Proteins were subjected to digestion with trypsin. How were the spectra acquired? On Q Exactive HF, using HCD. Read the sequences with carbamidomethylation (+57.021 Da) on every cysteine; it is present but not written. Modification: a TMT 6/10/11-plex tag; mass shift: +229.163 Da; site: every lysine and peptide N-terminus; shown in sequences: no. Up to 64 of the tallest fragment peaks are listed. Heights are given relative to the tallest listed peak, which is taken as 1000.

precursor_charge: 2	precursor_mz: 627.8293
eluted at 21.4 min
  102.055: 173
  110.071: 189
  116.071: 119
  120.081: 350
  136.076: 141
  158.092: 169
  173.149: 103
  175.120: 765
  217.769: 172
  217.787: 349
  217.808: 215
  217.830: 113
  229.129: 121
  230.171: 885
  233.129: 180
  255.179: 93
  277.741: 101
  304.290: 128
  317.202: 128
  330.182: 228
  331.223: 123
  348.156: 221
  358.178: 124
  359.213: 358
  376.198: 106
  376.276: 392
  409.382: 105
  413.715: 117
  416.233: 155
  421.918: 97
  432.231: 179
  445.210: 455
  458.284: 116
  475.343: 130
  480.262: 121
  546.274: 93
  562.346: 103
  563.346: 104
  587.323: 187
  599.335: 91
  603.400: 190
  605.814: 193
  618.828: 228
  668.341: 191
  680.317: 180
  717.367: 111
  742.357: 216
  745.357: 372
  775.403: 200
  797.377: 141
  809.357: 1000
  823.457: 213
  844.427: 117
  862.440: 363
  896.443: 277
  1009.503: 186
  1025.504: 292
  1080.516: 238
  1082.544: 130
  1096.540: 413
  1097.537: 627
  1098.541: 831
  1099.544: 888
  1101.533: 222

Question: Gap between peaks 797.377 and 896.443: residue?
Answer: Measured gap 99.066 versus residue mass 99.068: a match to valine (V).

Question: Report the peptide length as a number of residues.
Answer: 9 residues.

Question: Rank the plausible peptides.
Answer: EVESTSFAR
Probability correct: 99%
Other possibilities: none

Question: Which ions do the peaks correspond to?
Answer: 102.055 -> imm(E), 120.081 -> imm(F), 158.092 -> y_1-NH3, 175.120 -> y_1, 229.129 -> y_2-NH3, 230.171 -> intact tag, 331.223 -> a_1, 359.213 -> b_1, 376.198 -> y_3-NH3, 458.284 -> b_2, 480.262 -> y_4, 587.323 -> b_3, 618.828 -> prec-H2O^2, 668.341 -> y_6, 775.403 -> b_5, 797.377 -> y_7, 844.427 -> b_6-H2O, 862.440 -> b_6, 896.443 -> y_8, 1009.503 -> b_7

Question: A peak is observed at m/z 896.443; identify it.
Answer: m/z 896.443 is assigned as y_8, that is, the last 8 residues (VESTSFAR), charge 1+.

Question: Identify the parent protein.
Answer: Protein AMBP (Ambp, Q64240), residues 193 to 201.

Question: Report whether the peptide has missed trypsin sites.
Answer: There are none.

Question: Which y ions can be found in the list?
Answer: y1, y4, y6, y7 and y8.